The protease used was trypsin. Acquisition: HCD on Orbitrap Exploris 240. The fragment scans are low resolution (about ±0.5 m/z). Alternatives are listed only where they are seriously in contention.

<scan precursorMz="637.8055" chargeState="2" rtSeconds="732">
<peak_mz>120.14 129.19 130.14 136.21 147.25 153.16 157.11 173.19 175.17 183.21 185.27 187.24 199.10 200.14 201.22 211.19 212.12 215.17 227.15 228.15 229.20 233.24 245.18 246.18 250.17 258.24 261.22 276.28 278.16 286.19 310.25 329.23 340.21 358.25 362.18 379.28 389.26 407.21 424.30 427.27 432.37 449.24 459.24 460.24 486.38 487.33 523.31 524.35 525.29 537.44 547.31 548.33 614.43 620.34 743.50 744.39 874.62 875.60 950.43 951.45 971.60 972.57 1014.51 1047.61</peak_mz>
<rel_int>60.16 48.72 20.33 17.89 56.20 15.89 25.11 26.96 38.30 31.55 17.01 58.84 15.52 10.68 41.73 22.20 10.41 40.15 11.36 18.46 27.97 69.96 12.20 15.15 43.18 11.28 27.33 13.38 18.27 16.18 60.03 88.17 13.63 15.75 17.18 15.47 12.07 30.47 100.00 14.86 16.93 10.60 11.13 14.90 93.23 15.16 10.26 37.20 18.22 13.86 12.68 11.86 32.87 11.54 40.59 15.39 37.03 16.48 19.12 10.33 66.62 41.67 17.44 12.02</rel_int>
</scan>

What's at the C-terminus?
Arginine, i.e. R.

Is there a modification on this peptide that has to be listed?
No, there is none to report.

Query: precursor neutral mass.
With 1.00728 as the proton mass, (m/z − 1.00728) × 2 = 1273.596 Da.

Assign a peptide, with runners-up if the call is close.
SSEPMEQPITR, firm

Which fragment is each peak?
147.25,a2
157.11,b2-H2O
175.17,y1 or b2
258.24,y2-H2O
276.28,y2
286.19,b3-H2O
389.26,y3
486.38,y4
487.33,y4 iso1
614.43,y5
743.50,y6
744.39,y6 iso1
874.62,y7
875.60,y7 iso1
971.60,y8
972.57,y8 iso1

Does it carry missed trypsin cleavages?
None present.

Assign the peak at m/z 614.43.
That's y5 at m/z 614.43, in other words the last 5 residues (QPITR), charge 1+.